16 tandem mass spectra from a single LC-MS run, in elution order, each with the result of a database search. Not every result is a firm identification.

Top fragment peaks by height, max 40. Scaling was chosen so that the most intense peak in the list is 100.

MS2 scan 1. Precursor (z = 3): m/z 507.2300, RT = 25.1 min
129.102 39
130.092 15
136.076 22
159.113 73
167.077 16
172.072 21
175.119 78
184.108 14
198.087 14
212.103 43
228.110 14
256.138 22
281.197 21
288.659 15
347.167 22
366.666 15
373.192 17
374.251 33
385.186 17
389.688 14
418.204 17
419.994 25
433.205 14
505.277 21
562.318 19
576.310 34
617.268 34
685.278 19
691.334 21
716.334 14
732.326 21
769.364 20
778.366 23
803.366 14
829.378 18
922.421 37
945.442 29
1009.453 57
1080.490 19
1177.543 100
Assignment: MPNPASGSSDSDAKR
Conf.: 99%
Modifications: none; Residues whose order the peaks leave open: M1-N3, S11-D12, A13-K14
Marked peaks:
y12 1177.543
y1 175.119
y10 1009.453
int(PN) 212.103
y9 922.421
y5 576.310
y3 374.251
y7 778.366
y6 691.334
y11 1080.490
y5 2+ 288.659
y7 2+ 389.688
int(PN-CO) 184.108
y8 2+ 433.205

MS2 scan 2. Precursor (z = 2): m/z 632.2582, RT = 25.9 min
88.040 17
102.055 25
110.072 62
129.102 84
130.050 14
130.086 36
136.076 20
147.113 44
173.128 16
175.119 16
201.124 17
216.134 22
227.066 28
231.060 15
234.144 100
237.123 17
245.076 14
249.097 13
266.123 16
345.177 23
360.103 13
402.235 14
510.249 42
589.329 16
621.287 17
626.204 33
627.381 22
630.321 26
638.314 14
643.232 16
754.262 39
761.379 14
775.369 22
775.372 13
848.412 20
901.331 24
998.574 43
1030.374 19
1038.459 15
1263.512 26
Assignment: [Acetyl]-SDDEHQFESK
Conf.: 99%
Modifications: acetylation on the N-terminus; Residues whose order the peaks leave open: none
Marked peaks:
y2 234.144
y1-H2O 129.102
Imm-H 110.072
y1 147.113
b6 754.262
y1-NH3 130.086
b5 626.204
b2-H2O 227.066
p 1263.512
a1 102.055
b7 901.331
y3-H2O 345.177
y2-H2O 216.134
b8 1030.374
Imm-D 88.040
y5-NH3 621.287
int(HQ) 266.123
int(DD) 231.060
b1 130.050
y5 638.314
b2 245.076
y6 775.372
b3 360.103

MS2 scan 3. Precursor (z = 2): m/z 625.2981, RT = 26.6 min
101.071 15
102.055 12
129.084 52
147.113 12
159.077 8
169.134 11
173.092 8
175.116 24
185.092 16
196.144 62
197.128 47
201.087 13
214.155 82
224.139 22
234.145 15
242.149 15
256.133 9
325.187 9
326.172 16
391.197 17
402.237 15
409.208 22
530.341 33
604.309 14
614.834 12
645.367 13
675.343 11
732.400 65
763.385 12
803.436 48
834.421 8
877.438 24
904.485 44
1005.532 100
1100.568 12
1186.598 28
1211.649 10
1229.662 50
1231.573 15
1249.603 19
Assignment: QSAEASELAESK
Conf.: 90%
Modifications: none; Residues whose order the peaks leave open: Q1-E4, S6-E10
Marked peaks:
y8-NH3 2+ 409.208
y2 234.145
a1 101.071
y1 147.113
Imm-E 102.055
y7 763.385
y8 834.421
Probable second peptide in the scan: QITTASDNLRK (2+), giving b2 242.149, y4 530.341, y5 645.367, y6 732.400, y7 803.436, y8 904.485, y9 1005.532, b10 1100.568

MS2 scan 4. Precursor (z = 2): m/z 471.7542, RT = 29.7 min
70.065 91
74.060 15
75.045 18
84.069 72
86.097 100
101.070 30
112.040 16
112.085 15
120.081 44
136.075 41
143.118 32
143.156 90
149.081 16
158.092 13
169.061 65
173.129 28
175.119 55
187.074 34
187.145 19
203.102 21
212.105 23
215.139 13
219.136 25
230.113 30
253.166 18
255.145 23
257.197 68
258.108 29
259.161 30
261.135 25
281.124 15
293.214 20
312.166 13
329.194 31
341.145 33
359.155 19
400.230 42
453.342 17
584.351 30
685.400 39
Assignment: [Acetyl]-SGATLAAGPR
Conf.: 99%
Modifications: acetylation on the N-terminus; Residues whose order the peaks leave open: S1-G2, L5-A6, G8-P9
Marked peaks:
Imm-L/I 86.097
Imm-P 70.065
b2-H2O 169.061
y1 175.119
y4 400.230
y7 685.400
b2 187.074
b4-H2O 341.145
y3 329.194
a3 230.113
y6 584.351
b3 258.108
y2-NH3 255.145
b4 359.155
int(TL-CO) 187.145
Imm-T 74.060
Imm-R-NH3 112.085
y1-NH3 158.092
y3-NH3 312.166
int(TL) 215.139

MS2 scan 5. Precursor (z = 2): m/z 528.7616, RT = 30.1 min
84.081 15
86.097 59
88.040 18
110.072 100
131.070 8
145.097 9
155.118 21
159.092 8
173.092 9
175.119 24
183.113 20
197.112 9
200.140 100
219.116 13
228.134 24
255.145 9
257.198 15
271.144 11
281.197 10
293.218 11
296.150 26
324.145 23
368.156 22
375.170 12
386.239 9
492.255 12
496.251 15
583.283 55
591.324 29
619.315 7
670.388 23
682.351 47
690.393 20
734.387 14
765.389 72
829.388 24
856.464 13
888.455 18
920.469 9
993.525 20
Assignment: NIM[Oxidation]VSSYAR
Conf.: 99%
Modifications: oxidation on M3; Residues whose order the peaks leave open: N1-I2, S6-A8
Marked peaks:
a2 200.140
y7-CH4SO 765.389
Imm-L/I 86.097
y5 583.283
y6 682.351
y1 175.119
y7 829.388
b2 228.134
y4 496.251
b3 375.170

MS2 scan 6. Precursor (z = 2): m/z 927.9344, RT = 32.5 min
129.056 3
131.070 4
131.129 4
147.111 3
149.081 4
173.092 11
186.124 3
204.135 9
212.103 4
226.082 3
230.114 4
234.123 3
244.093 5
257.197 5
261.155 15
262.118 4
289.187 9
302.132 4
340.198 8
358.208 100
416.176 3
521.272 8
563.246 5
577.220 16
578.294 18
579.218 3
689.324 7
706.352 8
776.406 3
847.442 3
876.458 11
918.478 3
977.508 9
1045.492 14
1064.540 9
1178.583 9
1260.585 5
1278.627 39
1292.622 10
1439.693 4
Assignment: TAENFNNSTGLQGYPGGK
Conf.: 99%
Modifications: none; Residues whose order the peaks leave open: T1-A2, G10-L11
Marked peaks:
y4 358.208
y6 578.294
y3 261.155
y9 876.458
b2 173.092
y13 1292.622
y10 977.508
y11 1064.540
y2 204.135
y12 1178.583
y4-H2O 340.198
y7 706.352
y5 521.272
y7-NH3 689.324
b5 563.246
int(EN) 244.093
y14 1439.693
int(PGG) 212.103
b3 302.132
int(NF) 262.118
y2-H2O 186.124
b4 416.176
int(EN-H2O) 226.082
int(NF-CO) 234.123
y1 147.111

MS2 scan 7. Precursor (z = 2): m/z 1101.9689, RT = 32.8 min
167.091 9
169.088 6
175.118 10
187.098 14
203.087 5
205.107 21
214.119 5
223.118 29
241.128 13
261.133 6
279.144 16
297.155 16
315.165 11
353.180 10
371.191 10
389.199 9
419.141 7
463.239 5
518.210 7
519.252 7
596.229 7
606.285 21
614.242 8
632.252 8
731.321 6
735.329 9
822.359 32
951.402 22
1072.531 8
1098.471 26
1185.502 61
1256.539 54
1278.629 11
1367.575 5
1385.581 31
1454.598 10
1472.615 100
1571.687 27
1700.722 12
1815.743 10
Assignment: GGVSSDEVSEASFESESTNER
Conf.: 99%
Modifications: none; Residues whose order the peaks leave open: G1-V3, T18-E20
Marked peaks:
y13 1472.615
y10 1185.502
y11 1256.539
y7 822.359
y12 1385.581
y14 1571.687
y9 1098.471
y8 951.402
y5 606.285
y15 1700.722
y13-H2O 1454.598
y1 175.118
y16 1815.743
y6 735.329
b7-H2O 614.242
b7 632.252
y4 519.252
int(SSDE) 419.141
b8 731.321
b3 214.119
y12-H2O 1367.575

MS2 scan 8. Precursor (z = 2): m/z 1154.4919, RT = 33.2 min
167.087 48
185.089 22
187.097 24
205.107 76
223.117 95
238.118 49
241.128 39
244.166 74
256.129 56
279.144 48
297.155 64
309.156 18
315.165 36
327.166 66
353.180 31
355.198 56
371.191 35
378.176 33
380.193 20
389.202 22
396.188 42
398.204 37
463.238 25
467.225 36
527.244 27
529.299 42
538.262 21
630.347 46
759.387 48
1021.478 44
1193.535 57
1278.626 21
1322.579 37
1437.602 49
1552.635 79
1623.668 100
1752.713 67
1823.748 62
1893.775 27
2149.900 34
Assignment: SAPSAAAEADDEGDFDETGVEPK
Conf.: 95%
Alternative assignments: SAPASAAEADDEGDFDETGVEPK (prob. 5%)
These differ by one swap of neighbours.
Modifications: none; Residues whose order the peaks leave open: S1-A2, S4-A6, G13-D14, F15-D16, G19-E21, P22-K23
Marked peaks for the first candidate:
y15 1623.668
y14 1552.635
y2 244.166
y16 1752.713
int(APSA) 327.166
y17 1823.748
y11 1193.535
b3 256.129
y3-H2O 355.198
b3-H2O 238.118
y13 1437.602
y7 759.387
y6 630.347
y9 1021.478
b5-H2O 396.188
y5 529.299
y12 1322.579
int(PSAAA) 398.204
b6-H2O 467.225
y21 2149.900
int(PSAAAE) 527.244
b7-H2O 538.262

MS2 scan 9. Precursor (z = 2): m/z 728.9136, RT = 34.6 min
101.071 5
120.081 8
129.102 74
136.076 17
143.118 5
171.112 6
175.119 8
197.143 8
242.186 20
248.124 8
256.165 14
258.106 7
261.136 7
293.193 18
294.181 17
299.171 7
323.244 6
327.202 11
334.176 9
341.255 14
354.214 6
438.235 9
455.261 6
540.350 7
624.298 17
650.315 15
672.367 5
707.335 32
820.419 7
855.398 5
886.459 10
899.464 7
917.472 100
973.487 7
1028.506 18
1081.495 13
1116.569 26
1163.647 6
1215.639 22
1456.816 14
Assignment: LKVAQPLGPSGDFK
Conf.: 70%
Alternative assignments: IKVAQPLGPSGDFK (prob. 30%)
The sequence fits with Ile and with Leu.
Marked peaks for the first candidate:
y9 917.472
y1-H2O 129.102
y7 707.335
y11 1116.569
y12 1215.639
b2 242.186
y10-NH3 1028.506
y2 294.181
y6 650.315
p 1456.816
b3 341.255
Imm-F 120.081
int(VAQ) 299.171
b5 540.350
y8 820.419
y9-H2O 899.464
b12 1163.647
int(VA) 171.112
b3-H2O 323.244
int(VA-CO) 143.118
Imm-Q 101.071
y13 2+ 672.367

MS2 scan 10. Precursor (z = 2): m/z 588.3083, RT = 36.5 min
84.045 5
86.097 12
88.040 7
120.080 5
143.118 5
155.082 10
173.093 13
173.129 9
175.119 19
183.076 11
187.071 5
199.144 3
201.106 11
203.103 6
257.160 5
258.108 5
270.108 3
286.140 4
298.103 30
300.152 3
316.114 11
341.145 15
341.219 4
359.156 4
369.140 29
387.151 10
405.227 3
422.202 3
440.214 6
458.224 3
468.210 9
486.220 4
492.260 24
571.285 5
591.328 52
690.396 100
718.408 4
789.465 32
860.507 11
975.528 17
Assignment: EADAVVVSMVR
Conf.: 99%
Modifications: none; Residues whose order the peaks leave open: E1-A2, M9-V10
Marked peaks:
y6 690.396
y5 591.328
y7 789.465
b3-H2O 298.103
b4-H2O 369.140
y4 492.260
y1 175.119
y9 975.528
a2 173.093
b2-H2O 183.076
b3 316.114
y8 860.507
b4 387.151
b5-H2O 468.210
Imm-D 88.040
y2-NH3 257.160
int(AD) 187.071
Imm-E-H2O 84.045
int(ADA) 258.108
b5 486.220
int(DAV) 286.140
a4 359.156
y3 405.227
int(VV) 199.144
a5 458.224

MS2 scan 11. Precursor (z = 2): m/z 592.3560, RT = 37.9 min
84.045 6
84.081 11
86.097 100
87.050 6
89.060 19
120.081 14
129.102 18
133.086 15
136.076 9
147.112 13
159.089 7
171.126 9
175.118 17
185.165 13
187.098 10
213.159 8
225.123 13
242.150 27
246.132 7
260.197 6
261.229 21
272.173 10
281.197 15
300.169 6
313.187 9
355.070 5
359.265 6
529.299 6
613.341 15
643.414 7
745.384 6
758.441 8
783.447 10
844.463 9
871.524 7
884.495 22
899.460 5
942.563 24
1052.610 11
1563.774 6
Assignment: IQALDNGLVIK
Conf.: 99%
Modifications: none; Residues whose order the peaks leave open: I1-Q2, N6-L8
Marked peaks:
Imm-L/I 86.097
b2 242.150
y9 942.563
y1-H2O 129.102
y1 147.112
b2-NH3 225.123
int(LV-CO) 185.165
Imm-K-NH3 84.081
y10-H2O 1052.610
b3 313.187
y7 758.441
int(LV) 213.159
y6 643.414
y8 871.524
y2 260.197
y3 359.265
Imm-Q-NH3 84.045

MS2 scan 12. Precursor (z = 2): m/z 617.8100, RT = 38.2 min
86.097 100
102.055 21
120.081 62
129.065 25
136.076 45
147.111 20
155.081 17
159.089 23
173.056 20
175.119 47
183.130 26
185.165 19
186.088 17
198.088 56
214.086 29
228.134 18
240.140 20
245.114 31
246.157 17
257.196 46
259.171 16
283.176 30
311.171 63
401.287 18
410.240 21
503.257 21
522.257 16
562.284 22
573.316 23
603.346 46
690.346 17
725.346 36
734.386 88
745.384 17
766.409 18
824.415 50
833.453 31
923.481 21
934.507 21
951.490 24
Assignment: AGGDTVMSDIIR
Conf.: 99%
Modifications: none; Residues whose order the peaks leave open: A1-G2, S8-D9
Marked peaks:
Imm-L/I 86.097
y6 734.386
y1 175.119
y5 603.346
y7 833.453
b2 129.065
y8 934.507
y3 401.287
b3 186.088

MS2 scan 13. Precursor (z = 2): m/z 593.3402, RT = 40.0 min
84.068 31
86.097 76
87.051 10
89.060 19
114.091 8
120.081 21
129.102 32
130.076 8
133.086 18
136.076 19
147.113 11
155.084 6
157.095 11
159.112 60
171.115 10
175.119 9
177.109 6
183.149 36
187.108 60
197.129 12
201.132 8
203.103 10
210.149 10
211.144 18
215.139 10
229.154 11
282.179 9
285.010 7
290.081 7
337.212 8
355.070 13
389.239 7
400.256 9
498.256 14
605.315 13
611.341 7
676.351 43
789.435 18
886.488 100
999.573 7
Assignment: SVLPIATDLEK
Conf.: 99%
Modifications: none; Residues whose order the peaks leave open: S1-V2, T7-D8, L9-E10
Marked peaks:
y8 886.488
Imm-L/I 86.097
b2 187.108
a2 159.112
y6 676.351
int(LP-CO) 183.149
y1-H2O 129.102
y7 789.435
int(LP) 211.144
int(PIATD) 498.256
y5 605.315
y1 147.113
b3-H2O 282.179
y3 389.239
int(PIATDL) 611.341
y9 999.573

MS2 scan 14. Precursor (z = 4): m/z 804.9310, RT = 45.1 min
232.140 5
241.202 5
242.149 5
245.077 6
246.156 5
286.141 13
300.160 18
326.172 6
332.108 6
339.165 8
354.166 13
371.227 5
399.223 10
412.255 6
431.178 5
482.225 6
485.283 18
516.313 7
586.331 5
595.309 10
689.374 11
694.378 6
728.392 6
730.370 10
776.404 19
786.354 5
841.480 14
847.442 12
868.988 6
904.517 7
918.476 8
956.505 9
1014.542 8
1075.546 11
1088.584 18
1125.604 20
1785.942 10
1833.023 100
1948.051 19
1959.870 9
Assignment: IGEVLSDEVVDLDPILGRKPDDLPDEIVR
Conf.: 90%
Modifications: none; Residues whose order the peaks leave open: I1-E3, L5-V10, D11-L12, P14-D21, P24-D25, E26-R29
Marked peaks:
y16 1833.023
y17 1948.051
y19 2+ 1088.584
b3 300.160
y7 841.480
int(GEV) 286.141
b4 399.223
y8 956.505
y4 516.313
int(SDE) 332.108
int(LDP) 326.172
y6 728.392
int(DE) 245.077
a4 371.227
int(SDEV) 431.178

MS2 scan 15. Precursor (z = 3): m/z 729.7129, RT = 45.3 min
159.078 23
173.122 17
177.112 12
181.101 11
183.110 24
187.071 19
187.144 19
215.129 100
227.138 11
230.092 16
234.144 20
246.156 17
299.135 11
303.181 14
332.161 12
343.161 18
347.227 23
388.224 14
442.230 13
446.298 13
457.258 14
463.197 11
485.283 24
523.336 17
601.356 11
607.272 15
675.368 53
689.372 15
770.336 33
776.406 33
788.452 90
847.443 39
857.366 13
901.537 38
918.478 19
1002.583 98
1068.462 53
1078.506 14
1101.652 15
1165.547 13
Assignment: DAEKYYSQTVTLLNDVLSK
Conf.: 99%
Modifications: none; Residues whose order the peaks leave open: D1-A2, E3-Y5, Q8-T9, N14-D15, S18-K19
Marked peaks:
y9 1002.583
y7 788.452
b9-H2O 1068.462
y6 675.368
y8 901.537
b6 770.336
a2 159.078
y3 347.227
y2 234.144
b2 187.071
int(LND) 343.161
y10 1101.652
b5 607.272
y4 446.298
b7 857.366
int(LNDV) 442.230

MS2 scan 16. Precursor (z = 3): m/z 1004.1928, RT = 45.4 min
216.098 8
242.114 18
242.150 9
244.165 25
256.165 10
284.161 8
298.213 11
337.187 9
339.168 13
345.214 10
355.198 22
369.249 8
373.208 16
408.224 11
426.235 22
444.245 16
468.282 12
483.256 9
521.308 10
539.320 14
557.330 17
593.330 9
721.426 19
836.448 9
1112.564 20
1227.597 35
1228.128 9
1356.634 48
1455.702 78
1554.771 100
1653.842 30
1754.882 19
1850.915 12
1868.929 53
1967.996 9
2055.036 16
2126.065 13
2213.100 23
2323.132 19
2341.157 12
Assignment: LAISTALQSASVNTVVVEDFEDKFTTPK
Conf.: 99%
Modifications: none; Residues whose order the peaks leave open: L1-I3, S4-A6, F24-T25, P27-K28
Marked peaks:
y13 1554.771
y12 1455.702
y16 1868.929
y11 1356.634
y10 1227.597
y14 1653.842
y2 244.165
y20 2213.100
y9 1112.564
y15 1754.882
y21-H2O 2323.132
y6 721.426
b6 557.330
y18 2055.036
int(AIST) 373.208
b6-H2O 539.320
y19 2126.065
b5-H2O 468.282
y21 2341.157
y16-H2O 1850.915
b3 298.213
y3 345.214
y8 2+ 483.256
int(LQ) 242.150
y17 1967.996
y5 593.330
y7 836.448
int(QS) 216.098

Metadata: The study examines the role of acylamino acid-releasing enzymes (AARE), proteases acting on oxidized proteins, in plant ageing in the moss Physcomitrella and in Arabidopsis. Proteomics here covers immunoprecipitations of Citrine-tagged PpAARE isoforms from Physcomitrella protonema to identify the tagged protein and its interaction partners, including other AARE isoforms. Sample conditions: organism: Physcomitrella patens. The digesting enzyme was trypsin. Instrument: Q Exactive.